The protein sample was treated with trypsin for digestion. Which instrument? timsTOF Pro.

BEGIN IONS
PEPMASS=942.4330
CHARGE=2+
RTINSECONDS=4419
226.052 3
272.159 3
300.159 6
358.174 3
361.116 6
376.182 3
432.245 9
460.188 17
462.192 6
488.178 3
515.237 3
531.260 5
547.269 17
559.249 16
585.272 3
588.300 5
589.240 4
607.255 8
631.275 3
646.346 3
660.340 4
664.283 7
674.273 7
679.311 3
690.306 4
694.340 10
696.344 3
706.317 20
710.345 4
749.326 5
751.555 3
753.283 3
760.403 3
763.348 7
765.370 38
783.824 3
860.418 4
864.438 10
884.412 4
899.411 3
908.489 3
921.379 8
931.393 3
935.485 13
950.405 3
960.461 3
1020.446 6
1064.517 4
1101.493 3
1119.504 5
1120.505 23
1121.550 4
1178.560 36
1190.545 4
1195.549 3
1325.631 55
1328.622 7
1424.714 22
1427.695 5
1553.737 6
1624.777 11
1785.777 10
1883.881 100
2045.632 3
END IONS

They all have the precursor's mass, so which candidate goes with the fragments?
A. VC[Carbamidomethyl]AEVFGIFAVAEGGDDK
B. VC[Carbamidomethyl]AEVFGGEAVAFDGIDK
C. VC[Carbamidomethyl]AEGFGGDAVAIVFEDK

VC[Carbamidomethyl]AEVFGGEAVAFDGIDK (B). Matched b and y ions: 10 for A, 20 for B and 5 for C.

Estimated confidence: confident
Labelled peaks:
* 358.174 = int. EVF-H2O
* 361.116 = int. C[Carbamidomethyl]AE
* 376.182 = int. EVF
* 432.245 = y4
* 460.188 = b4
* 531.260 = a5
* 547.269 = y5
* 559.249 = b5
* 694.340 = y6
* 706.317 = b6
* 763.348 = b7
* 765.370 = y7
* 864.438 = y8
* 884.412 = y17-NH3 2+
* 931.393 = b9-H2O
* 935.485 = y9
* 1020.446 = b10
* 1064.517 = y10
* 1101.493 = b11-H2O
* 1119.504 = b11
* 1121.550 = y11
* 1178.560 = y12
* 1190.545 = b12
* 1325.631 = y13
* 1424.714 = y14
* 1553.737 = y15
* 1624.777 = y16
* 1883.881 = precursor